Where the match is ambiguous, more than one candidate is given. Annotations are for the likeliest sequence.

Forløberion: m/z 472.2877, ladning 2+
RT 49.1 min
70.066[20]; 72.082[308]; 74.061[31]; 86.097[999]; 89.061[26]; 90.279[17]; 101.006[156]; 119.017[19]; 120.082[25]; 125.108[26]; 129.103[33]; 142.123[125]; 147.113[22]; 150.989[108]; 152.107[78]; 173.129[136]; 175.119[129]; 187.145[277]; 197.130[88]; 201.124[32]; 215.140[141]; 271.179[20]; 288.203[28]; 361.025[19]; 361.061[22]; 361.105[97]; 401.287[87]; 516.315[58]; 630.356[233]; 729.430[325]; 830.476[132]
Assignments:
  175.119 y1 +R
  288.203 y2 +L
  401.287 y3 +L
  516.315 y4 +D
  630.356 y5 +N
  729.430 y6 +V
  830.476 y7 +T
  215.140 b2 +LT
  271.179 y2-NH3
  197.130 b2-H2O
  187.145 a2
  173.129 internal-TV-CO
  201.124 internal-TV
  72.082 immonium V
  74.061 immonium T
  86.097 immonium L/I
Assignment: LTVNDLLR, secure, 99%
Calculated mass: 942.5498 Da | Error: +11.7 ppm | Bonds covered: 7 of 7 | Neutral mass: 942.561 Da | Stretches of unproven order: none

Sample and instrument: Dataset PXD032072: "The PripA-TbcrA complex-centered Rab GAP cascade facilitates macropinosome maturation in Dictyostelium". organism=Dictyostelium discoideum. Protein cleavage by trypsin. Spectra were recorded on Q Exactive using HCD fragmentation.